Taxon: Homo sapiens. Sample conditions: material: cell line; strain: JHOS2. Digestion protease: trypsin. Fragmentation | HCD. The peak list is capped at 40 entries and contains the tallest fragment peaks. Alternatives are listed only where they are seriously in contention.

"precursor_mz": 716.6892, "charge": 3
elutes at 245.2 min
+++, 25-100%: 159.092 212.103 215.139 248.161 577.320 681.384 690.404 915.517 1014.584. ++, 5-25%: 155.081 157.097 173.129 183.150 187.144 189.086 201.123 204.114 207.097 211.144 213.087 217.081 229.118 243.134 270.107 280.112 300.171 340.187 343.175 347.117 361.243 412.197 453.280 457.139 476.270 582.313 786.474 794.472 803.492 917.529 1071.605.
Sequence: (+43.01)-IWC(+57.02)FGPDGTGPNILTDITK [99%]
Modified residues: carbamylation on the N-terminus and carbamidomethylation on C3
Chemical formula: C96H146N24O30S
Calculated monoisotopic mass: 2147.0357 Da
Precursor neutral mass: 2147.046 Da
Stretches of unproven order: C3-T9, T18-K19
Matched peaks:
m/z 159.09: imm(W)
m/z 690.40: y(6)
m/z 215.14: int LT
m/z 577.32: y(5)
m/z 248.16: y(2)
m/z 212.10: int PN
m/z 1014.58: y(9)
m/z 187.14: int LT-CO
m/z 1071.61: y(10)
m/z 270.11: int GPD
m/z 213.09: int PD
m/z 347.12: int WC(+57.02)
m/z 803.49: y(7)
m/z 217.08: int TD
m/z 157.10: b(1)
m/z 189.09: int TD-CO
m/z 229.12: int DI
m/z 343.18: b(2)
m/z 476.27: y(4)
m/z 917.53: y(8)
m/z 201.12: int DI-CO
m/z 155.08: int GP
m/z 361.24: y(3)